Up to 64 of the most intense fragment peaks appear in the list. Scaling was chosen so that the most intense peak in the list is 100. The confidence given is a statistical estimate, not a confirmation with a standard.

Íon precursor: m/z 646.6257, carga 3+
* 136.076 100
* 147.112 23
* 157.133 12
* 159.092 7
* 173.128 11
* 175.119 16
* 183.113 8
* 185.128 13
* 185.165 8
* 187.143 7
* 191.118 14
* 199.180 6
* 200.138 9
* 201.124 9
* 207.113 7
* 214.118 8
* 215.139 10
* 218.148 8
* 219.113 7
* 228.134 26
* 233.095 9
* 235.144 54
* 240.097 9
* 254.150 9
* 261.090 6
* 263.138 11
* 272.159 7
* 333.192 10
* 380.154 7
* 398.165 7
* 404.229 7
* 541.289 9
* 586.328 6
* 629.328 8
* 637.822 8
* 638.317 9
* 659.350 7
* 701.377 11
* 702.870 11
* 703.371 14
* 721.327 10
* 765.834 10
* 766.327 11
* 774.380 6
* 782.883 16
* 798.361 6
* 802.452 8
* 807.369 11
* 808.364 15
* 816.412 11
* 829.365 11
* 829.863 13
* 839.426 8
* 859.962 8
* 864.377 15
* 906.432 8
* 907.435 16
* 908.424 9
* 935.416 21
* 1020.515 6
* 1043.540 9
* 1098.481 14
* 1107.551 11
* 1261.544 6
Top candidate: YVQQGTYYAYC(+57.02)HAWK
P(correct): 99%
Runners-up: none close
Formula: C91H120N22O24S | Calculated mass: 1936.8567 Da | Intensity explained: 38% | Cleavages seen: 9 of 14 | Order taken from the database: Y1-V2, Q3-T6, Y10-C11
Fragment annotation:
147.112  y1 +K
333.192  y2 +W
404.229  y3 +A
541.289  y4 +H
864.377  y6 +YC(+57.02)
935.416  y7 +A
1098.481  y8 +Y
1261.544  y9 +Y
263.138  b2 +YV
829.365  y13-H2O++
829.863  y13-NH3++
235.144  a2
136.076  Imm-Y
159.092  Imm-W

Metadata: The protease here was trypsin.